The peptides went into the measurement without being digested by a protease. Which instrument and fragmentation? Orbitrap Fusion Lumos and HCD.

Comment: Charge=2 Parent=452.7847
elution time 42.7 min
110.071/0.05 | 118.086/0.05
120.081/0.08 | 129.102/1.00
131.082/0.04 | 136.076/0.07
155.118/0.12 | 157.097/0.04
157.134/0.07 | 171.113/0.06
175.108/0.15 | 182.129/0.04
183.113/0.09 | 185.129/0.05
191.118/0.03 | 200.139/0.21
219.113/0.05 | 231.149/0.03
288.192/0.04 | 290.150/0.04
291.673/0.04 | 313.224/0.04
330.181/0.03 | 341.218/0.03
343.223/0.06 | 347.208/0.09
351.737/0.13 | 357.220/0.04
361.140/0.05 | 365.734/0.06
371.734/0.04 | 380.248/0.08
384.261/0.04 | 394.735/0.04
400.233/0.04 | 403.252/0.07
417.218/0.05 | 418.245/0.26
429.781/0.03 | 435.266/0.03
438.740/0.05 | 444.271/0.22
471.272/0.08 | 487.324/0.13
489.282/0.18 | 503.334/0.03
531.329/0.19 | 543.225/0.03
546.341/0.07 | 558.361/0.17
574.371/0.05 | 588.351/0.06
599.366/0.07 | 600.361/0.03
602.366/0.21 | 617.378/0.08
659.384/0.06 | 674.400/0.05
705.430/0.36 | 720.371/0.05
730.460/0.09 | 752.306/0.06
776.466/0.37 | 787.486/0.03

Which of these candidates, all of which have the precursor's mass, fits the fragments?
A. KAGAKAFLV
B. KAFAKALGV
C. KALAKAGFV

Choose B, KAFAKALGV. Matched fragment ions of the b and y series: 6 for A, 15 for B and 7 for C.

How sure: secure
Identified fragments: y(1) 118.086, imm. F 120.081, y(2)-H2O 157.097, int(AL-CO) 157.134, int(LG) 171.113, y(2) 175.108, b(2)-H2O 182.129, b(2)-NH3 183.113, int(AL) 185.129, int(AF-CO) 191.118, b(2) 200.139, int(AF) 219.113, y(3) 288.192, int(AFA) 290.150, int(KAL) 313.224, b(3)-NH3 330.181, y(4)-H2O 341.218, b(3) 347.208, b(7)-NH3^2 357.220, b(7)^2 365.734, int(AKAL) 384.261, b(4)-H2O 400.233, b(4) 418.245, precursor-NH3^2 444.271, y(5) 487.324, b(5) 546.341, y(6) 558.361, b(6)-H2O 599.366, b(6) 617.378, y(7) 705.430, b(7) 730.460, y(8) 776.466, b(8) 787.486